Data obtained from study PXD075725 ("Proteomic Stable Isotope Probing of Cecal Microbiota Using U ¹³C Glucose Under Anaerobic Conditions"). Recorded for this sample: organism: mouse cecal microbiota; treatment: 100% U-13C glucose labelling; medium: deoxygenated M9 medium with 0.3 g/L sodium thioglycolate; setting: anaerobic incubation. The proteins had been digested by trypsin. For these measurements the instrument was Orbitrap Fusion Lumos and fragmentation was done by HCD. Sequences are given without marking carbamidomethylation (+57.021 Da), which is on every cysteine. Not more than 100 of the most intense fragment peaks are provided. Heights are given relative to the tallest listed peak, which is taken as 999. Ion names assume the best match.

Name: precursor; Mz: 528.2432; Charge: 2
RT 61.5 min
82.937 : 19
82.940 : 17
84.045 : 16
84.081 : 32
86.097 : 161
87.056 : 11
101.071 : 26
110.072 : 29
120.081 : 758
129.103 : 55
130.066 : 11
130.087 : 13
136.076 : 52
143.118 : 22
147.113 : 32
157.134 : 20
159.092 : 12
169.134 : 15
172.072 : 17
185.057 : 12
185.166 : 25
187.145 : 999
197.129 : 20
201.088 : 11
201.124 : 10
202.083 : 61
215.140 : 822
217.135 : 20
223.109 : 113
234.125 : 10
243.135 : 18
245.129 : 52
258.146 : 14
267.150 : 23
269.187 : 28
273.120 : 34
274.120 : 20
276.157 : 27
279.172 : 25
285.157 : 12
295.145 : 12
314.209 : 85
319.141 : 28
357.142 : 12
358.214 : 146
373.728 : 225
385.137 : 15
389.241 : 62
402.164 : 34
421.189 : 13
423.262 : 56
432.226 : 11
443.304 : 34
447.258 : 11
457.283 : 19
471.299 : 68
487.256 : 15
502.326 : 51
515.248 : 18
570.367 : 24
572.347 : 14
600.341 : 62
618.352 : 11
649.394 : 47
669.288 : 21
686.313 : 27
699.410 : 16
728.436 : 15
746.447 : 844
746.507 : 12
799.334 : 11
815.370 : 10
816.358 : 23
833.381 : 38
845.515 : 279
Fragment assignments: y2 +FG at 223.109, b2 +SN at 202.083, b3 +A at 273.120, b4 +E at 402.164, b5 +L at 515.248, b7 +GN at 686.313, b8 +F at 833.381, b2-NH3 at 185.057, b4-NH3 at 385.137, b7-NH3 at 669.288, b8-H2O at 815.370, b8-NH3 at 816.358, a5 at 487.256, int LGN at 285.157, int GNF at 319.141, int LGNF at 432.226, immonium E-H2O at 84.045, immonium L/I at 86.097, immonium N at 87.056, immonium F at 120.081
Proposed sequence: SNAELGNFFG (0.99)
Formula: C47H66N12O16
Monoisotopic mass: 1054.4720 Da
Share of listed intensity explained: 23%
Backbone bonds with an ion: 6 of 9
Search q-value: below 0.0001
Order not fixed by the main ion series: S1-N2, G6-N7, F9-G10